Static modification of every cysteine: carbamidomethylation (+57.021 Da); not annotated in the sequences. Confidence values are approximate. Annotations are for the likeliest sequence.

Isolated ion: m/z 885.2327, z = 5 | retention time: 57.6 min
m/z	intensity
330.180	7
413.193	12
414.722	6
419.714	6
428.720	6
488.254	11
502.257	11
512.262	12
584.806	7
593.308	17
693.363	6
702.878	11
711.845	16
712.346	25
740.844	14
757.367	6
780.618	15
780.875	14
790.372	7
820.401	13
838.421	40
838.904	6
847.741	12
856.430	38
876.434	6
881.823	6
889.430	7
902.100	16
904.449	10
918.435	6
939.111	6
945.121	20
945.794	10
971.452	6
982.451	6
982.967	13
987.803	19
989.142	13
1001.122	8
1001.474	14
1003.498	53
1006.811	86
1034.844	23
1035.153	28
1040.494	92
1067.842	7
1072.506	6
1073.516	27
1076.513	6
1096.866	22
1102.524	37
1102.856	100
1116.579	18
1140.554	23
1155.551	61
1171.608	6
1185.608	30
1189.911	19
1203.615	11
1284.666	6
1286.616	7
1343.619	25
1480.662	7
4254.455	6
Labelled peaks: 1102.856 (y30^3 13C); 1040.494 (y28^3); 1006.811 (y27^3); 1155.551 (y10); 1003.498 (b9); 838.421 (b8-18); 856.430 (b8); 1102.524 (y30^3); 1185.608 (b11-18); 1073.516 (y29^3); 1343.619 (y12); 987.803 (y26^3); 1116.579 (b10); 593.308 (b11-18^2); 902.100 (y24^3); 740.844 (y13^2); 512.262 (b4); 413.193 (b3); 847.741 (y23^3); 502.257 (b9^2); 1203.615 (b11); 1480.662 (y13); 790.372 (y14^2); 1286.616 (y11); 428.720 (b8^2); 971.452 (y8); 1284.666 (b12-18); 757.367 (b7); 419.714 (b8-18^2); 693.363 (b13-18^2)
Leading candidate: FQHVGTSVFLSVTGEQYGSPIRGQHEVHGMPSANTHNTWK isolated at M+1
How sure: 90%
Next best: none in contention
PTMs: none
Molecular formula: C195H290N58O59S
Calculated mass: 4420.1196 Da
From protein: Stromal cell-derived factor 2-like protein 1 (SDF2L1, Q9HCN8)
Location: 162-201
Taxon: Homo sapiens

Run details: Sample origin: Homo sapiens. Sample details: strain: U2OS; extract: His10-SUMO-2 conjugate purification (denaturing). For digestion, trypsin was used. Ion dissociation was performed by HCD.